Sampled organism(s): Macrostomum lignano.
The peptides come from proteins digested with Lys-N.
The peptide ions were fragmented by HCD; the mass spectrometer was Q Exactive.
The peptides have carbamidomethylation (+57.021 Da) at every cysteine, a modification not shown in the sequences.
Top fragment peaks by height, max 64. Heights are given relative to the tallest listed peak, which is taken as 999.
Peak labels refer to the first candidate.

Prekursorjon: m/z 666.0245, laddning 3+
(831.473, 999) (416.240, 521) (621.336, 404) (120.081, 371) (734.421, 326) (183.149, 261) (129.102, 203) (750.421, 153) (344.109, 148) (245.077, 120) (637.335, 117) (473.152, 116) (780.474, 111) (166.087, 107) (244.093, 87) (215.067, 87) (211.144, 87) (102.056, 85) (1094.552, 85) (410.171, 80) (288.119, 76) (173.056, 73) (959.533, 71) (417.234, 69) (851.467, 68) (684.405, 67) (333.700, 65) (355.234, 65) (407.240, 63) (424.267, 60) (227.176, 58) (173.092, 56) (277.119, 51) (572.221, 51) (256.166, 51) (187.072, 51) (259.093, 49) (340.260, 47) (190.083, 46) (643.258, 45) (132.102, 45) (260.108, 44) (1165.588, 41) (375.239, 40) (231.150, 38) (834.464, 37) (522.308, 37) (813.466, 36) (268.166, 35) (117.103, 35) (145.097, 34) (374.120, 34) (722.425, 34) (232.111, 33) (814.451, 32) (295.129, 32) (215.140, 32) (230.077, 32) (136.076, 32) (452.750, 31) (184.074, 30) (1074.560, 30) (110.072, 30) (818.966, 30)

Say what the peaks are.
102.06 imm E; 120.08 imm F; 145.10 int(TA-28); 166.09 y1; 173.06 int(DG); 173.09 int(TA); 187.07 int(AD); 211.14 b2-17; 215.14 int(IT); 244.09 int(ADG); 268.17 int(PLG); 277.12 y2-18; 288.12 int(TAD); 295.13 y2; 375.24 b3; 410.17 int(FFD); 416.24 y7^2+; 417.23 b7-18^2+; 424.27 int(PLGR); 452.75 b8-18^2+; 522.31 b4; 621.34 y5; 637.34 b5; 722.43 a6; 734.42 y6; 750.42 b6; 813.47 y7-18; 814.45 y7-17; 831.47 y7; 851.47 b7; 959.53 y9; 1074.56 y10; 1094.55 b10; 1165.59 b11

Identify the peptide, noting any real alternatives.
KVFFDITADGAPLGRIEF
Posterior probability: 0.99